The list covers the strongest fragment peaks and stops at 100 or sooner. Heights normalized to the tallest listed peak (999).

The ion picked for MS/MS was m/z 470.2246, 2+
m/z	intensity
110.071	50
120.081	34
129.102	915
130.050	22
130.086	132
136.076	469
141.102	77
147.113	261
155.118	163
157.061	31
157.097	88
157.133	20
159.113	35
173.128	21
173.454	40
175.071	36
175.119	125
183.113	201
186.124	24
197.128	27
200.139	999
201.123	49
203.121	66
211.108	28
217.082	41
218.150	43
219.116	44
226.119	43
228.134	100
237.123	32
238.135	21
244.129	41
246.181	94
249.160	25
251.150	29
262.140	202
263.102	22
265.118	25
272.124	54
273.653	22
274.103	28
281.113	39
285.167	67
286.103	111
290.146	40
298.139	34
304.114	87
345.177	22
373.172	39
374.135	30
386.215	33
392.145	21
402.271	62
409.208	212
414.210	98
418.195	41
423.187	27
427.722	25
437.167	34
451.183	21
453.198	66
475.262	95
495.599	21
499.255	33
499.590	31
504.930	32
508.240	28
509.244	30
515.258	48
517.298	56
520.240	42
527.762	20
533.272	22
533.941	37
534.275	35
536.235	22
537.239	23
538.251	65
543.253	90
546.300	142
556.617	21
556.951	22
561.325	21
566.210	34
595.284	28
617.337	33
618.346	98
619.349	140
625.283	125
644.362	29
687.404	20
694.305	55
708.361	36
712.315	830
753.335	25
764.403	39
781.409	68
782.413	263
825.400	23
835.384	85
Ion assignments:
y1 +K	147.11
y2 +D	262.14
y3 +F	409.21
y4 +E	538.25
y5 +S	625.28
y6 +S	712.32
y7 +I	825.40
b2 +NI	228.13
y1-H2O	129.10
y1-NH3	130.09
y2-H2O	244.13
y4-H2O	520.24
y6-H2O	694.31
b2-NH3	211.11
b3-NH3	298.14
a2	200.14
internal SSE-H2O	286.10
internal SSE	304.11
internal EFD-H2O	374.14
internal EFD	392.15
internal SSEF	451.18
immonium F	120.08
Candidates, best first:
1. NISSEFDK, confident
Formula: C40H62N10O16; Calculated mass: 938.4345 Da; Intensity explained: 50%; Backbone bonds with an ion: 7 of 7; Observed mass: 938.435 Da; Order not shown by the fragments: none
Likely interfering peptide: GVYTDGVVK/2 at m/z 469.25, with b2 157.10, y2 246.18, y4 402.27, y5 517.30, b5 536.24, y6 618.35, y7 781.41

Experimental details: Organisms in this study: Sulfurospirillum multivorans and Sulfurospirillum cavolei NBRC 109482. Sample conditions: material: cells; extract: crude extract, short SDS gel cleanup. Digested with trypsin. Acquired on Orbitrap Fusion with HCD.